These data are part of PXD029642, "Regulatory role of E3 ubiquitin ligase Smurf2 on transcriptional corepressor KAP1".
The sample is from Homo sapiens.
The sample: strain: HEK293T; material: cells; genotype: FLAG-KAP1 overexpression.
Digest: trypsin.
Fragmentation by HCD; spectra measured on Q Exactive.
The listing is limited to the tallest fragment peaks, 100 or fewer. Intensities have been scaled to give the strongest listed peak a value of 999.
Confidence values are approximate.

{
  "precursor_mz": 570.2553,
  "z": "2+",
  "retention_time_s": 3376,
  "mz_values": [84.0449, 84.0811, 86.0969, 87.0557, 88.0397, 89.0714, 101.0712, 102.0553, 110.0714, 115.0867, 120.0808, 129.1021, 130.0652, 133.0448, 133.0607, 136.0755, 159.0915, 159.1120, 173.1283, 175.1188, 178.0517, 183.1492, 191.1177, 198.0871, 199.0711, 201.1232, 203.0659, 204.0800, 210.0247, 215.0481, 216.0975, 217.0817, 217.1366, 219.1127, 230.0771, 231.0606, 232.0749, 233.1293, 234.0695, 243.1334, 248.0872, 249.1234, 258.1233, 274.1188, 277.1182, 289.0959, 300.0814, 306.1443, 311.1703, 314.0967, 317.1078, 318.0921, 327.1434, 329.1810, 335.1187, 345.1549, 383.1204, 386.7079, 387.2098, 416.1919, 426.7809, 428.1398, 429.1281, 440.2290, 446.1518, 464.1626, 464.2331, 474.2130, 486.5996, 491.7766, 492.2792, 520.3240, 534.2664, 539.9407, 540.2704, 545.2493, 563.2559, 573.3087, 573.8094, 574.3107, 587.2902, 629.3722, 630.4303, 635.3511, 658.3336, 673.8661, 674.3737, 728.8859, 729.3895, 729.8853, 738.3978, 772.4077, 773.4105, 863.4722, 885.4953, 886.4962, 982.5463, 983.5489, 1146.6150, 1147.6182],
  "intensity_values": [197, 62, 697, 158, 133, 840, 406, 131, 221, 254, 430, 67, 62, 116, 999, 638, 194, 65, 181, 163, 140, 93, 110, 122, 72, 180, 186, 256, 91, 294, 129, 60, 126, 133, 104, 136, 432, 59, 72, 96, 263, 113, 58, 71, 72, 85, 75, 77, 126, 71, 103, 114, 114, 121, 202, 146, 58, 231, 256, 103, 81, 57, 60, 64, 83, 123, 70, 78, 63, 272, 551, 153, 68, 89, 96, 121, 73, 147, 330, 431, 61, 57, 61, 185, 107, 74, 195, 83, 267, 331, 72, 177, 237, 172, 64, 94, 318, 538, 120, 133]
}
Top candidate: FASWALESDN
Assignment confidence: very high
Mods: none | Mass error: +2.6 ppm | Explained intensity: 29% | Source protein: Transcription intermediary factor 1-beta (TRIM28, Q13263) | Residues: 348-357 | Protein's organism: Homo sapiens | Observed mass: 1138.496 Da | Cleavage: one end was not made by the enzyme | Residues whose order the peaks leave open: F1-A2, W4-A5
Fragment ions: 84.0449 immonium E-H2O, 86.0969 immonium L/I, 87.0557 immonium N, 88.0397 immonium D, 102.0553 immonium E, 120.0808 immonium F, 133.0607 y1, 159.0915 immonium W, 191.1177 a2, 219.1127 b2, 230.0771 y2-H2O, 231.0606 y2-NH3, 248.0872 y2, 306.1443 b3, 317.1078 y3-H2O, 318.0921 y3-NH3, 327.1434 internal-ASW-H2O, 335.1187 y3, 345.1549 internal-ASW, 416.1919 internal-ASWA, 446.1518 y4-H2O, 464.1626 y4, 474.2130 b4-H2O, 545.2493 b5-H2O, 563.2559 b5, 658.3336 b6-H2O